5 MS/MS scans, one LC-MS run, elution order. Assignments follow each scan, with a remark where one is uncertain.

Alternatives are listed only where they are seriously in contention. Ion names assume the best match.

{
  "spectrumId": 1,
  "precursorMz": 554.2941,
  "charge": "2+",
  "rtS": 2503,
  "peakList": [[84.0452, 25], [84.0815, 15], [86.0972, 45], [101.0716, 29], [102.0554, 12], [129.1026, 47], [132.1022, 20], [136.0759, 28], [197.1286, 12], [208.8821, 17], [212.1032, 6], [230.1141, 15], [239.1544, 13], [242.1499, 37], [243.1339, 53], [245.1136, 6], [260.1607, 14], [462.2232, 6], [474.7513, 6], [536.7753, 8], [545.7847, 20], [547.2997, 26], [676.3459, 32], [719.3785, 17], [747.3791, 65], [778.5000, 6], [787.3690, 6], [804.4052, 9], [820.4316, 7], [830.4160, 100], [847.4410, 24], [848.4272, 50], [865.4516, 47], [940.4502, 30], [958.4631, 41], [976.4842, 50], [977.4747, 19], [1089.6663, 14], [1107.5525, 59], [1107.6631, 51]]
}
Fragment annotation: {"imm E-H2O": 84.0452, "imm K-NH3": 84.0815, "imm L/I": 86.0972, "imm Q": 101.0716, "imm E": 102.0554, "y1": 132.1022, "int(TQ-H2O)": 212.1032, "int(TQ)": 230.1141, "y2-H2O": 242.1499, "y2-NH3": 243.1339, "y2": 260.1607, "precursor-NH3²⁺": 545.7847, "b4": 547.2997, "b5": 676.3459, "b6": 747.3791, "a7": 820.4316, "b7-H2O": 830.4160, "b7": 848.4272, "b8": 976.4842}
Peptide candidates:
  KRFDEATQL 99%
Theoretical neutral mass: 1106.5720 Da
Stretches of unproven order: K1-D4

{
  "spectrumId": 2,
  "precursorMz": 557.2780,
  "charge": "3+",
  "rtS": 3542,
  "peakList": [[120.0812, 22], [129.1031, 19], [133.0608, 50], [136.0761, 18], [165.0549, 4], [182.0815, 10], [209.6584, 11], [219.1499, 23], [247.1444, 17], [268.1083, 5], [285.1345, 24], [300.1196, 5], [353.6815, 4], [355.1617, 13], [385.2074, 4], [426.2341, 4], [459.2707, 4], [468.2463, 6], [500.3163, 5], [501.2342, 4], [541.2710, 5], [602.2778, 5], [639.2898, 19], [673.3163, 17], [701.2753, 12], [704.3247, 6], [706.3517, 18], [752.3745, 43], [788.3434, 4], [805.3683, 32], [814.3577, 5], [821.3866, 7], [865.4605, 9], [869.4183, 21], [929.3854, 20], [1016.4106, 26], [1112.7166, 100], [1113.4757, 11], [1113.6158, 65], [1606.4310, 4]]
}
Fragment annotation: {"imm F": 120.0812, "y1": 133.0608, "b2": 285.1345, "int(PEQ)": 355.1617, "int(PEQL)": 468.2463, "b5": 639.2898, "y7": 704.3247, "b6": 752.3745, "y8-NH3": 788.3434, "y8": 805.3683, "b7": 865.4605}
Peptide candidates:
  FHPEQLITGKEDAAN 90%
Theoretical neutral mass: 1668.8107 Da
Stretches of unproven order: F1-H2, P3-Q5, G9-A14

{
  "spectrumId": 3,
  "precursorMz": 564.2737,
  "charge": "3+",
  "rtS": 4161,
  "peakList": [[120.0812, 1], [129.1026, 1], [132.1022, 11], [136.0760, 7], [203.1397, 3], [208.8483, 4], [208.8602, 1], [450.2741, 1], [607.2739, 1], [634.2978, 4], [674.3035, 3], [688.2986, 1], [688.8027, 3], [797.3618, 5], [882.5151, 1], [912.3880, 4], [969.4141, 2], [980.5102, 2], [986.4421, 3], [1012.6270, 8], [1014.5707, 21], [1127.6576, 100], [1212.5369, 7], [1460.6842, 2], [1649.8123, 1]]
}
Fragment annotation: {"y1": 132.1022, "imm Y": 136.0760, "y2": 203.1397, "b5": 634.2978, "b11²⁺": 688.2986, "b6": 797.3618, "b7": 912.3880, "b8": 969.4141, "b10": 1212.5369}
Peptide candidates:
  YRQDAYDGKDYIAL 99%
Theoretical neutral mass: 1689.7999 Da
Stretches of unproven order: Y1-A5, K9-D10

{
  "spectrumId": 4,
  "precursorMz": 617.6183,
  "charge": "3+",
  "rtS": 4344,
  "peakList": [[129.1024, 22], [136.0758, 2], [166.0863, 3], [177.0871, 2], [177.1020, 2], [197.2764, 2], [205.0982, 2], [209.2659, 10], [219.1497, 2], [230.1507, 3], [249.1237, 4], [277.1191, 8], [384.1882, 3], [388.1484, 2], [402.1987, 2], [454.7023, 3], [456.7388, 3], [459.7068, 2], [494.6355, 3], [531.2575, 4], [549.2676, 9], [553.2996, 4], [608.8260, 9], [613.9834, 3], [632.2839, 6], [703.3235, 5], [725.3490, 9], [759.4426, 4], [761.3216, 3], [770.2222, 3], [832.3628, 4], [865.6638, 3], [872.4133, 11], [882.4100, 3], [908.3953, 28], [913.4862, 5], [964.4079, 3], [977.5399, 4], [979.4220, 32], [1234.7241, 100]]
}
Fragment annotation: {"y2": 177.0871, "a2": 249.1237, "b2": 277.1191, "int(GDTK)": 402.1987, "b7²⁺": 454.7023, "y5": 553.2996, "y7": 725.3490, "y8": 872.4133, "b7": 908.3953}
Peptide candidates:
  FETRMNEAFGDTKFSA 90%
Theoretical neutral mass: 1849.8305 Da
Stretches of unproven order: F1-E2, T3-E7, G10-D11, T12-F14, S15-A16

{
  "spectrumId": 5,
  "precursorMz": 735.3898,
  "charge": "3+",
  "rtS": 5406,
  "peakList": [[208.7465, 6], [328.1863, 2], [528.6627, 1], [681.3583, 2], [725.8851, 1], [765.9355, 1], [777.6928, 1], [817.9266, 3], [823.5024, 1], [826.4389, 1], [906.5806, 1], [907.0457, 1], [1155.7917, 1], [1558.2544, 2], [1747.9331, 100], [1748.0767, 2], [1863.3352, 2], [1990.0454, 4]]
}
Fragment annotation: {"b3": 328.1863, "y12²⁺": 725.8851, "y15": 1747.9331, "y17": 1990.0454}
Peptide candidates:
  VDLEPTVIDEVRTGTYRQL 60%
  something else 40%

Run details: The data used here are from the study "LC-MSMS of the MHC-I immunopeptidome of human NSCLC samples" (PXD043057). The sample derives from Homo sapiens. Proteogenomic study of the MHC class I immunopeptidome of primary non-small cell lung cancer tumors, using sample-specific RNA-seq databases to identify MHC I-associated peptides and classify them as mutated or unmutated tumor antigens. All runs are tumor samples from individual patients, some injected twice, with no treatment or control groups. Sample conditions: material: lung tumor tissue; clinical group: non-small cell lung carcinoma; extract: MHC class I immunoprecipitation (W6/32), eluted peptides. The spectra come from peptides that were not subjected to protease digestion. Run on orbitrap.